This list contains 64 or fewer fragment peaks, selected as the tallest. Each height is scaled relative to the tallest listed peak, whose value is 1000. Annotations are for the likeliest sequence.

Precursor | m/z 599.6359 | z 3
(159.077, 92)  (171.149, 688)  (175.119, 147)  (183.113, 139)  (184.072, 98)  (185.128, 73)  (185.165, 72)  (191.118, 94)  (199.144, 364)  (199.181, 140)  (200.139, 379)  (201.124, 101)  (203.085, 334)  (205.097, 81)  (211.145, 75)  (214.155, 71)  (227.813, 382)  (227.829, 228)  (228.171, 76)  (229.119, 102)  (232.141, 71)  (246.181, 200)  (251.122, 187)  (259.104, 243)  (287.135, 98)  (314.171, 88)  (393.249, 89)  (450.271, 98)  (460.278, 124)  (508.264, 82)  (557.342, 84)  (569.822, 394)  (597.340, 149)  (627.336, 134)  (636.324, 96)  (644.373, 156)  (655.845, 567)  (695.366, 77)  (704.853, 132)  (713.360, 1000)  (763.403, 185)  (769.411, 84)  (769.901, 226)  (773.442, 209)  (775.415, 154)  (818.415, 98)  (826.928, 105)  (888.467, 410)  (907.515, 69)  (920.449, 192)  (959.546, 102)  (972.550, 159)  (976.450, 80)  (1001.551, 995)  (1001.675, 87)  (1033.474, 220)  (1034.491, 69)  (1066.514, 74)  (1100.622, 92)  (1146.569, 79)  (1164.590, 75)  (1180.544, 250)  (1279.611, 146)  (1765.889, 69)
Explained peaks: y(2)-H2O at 228.171, y(2) at 246.181, b(3) at 259.104, y(3) at 393.249, y(4) at 450.271, y(10)++ at 569.822, y(5) at 597.340, y(11)++ at 627.336, y(12)++ at 655.845, y(13)-NH3++ at 704.853, y(13)++ at 713.360, y(14)++ at 769.901, y(15)-NH3++ at 818.415, y(15)++ at 826.928
Potential peptides:
  GSNLN[+0.9840]GDTGRNIFGFVK: almost certain, 99%
Modified residues: deamidation on N5
Formula: C78H121N23O26
Error: +0.3 ppm
Share of listed intensity explained: 29%
Bond coverage: 10 of 16
Observed mass: 1795.886 Da
Stretches of unproven order: G1-S2, T8-I12, V16-K17

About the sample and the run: The digesting enzyme was trypsin. Instrument used: Orbitrap Exploris 240.